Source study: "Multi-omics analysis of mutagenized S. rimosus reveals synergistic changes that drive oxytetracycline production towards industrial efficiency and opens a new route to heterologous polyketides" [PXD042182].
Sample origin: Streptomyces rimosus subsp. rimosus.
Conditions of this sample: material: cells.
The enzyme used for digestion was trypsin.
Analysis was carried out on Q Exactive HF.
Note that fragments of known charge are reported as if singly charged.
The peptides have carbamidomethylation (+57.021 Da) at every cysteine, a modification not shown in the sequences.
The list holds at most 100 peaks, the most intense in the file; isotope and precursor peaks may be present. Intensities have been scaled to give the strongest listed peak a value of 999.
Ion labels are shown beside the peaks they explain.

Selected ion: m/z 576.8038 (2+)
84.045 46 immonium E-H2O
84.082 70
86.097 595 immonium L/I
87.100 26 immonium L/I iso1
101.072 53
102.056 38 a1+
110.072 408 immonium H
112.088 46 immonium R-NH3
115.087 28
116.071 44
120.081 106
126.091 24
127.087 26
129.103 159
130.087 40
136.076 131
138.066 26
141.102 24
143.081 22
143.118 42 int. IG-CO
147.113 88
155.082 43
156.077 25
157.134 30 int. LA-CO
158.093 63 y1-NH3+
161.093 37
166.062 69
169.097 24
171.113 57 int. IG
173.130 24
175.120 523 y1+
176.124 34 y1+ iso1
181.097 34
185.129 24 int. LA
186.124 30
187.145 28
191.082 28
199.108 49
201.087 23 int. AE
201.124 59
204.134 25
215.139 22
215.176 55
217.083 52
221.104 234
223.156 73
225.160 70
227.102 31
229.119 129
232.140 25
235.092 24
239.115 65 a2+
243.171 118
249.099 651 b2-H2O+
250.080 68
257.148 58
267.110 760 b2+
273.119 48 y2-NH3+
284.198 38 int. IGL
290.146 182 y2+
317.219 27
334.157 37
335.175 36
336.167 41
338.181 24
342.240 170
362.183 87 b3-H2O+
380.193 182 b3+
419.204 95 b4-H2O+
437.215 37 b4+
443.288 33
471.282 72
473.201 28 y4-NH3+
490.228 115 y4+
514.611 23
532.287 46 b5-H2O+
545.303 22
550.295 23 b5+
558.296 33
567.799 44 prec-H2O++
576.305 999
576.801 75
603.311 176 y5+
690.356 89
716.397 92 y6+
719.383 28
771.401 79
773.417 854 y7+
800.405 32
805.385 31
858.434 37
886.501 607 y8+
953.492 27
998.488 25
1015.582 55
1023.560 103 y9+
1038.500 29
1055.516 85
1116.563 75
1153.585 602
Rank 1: EHIGLLAEDR
Confidence: 99%
PTMs: none; Molecular formula: C49H81N15O17; Theoretical neutral mass: 1151.5935 Da; Explained intensity: 55%; Cleavages seen: 8 of 9; Protein match: 1,2-epoxyphenylacetyl-CoA isomerase (paaG2, A0ABY3Z040); Precursor neutral mass: 1151.593 Da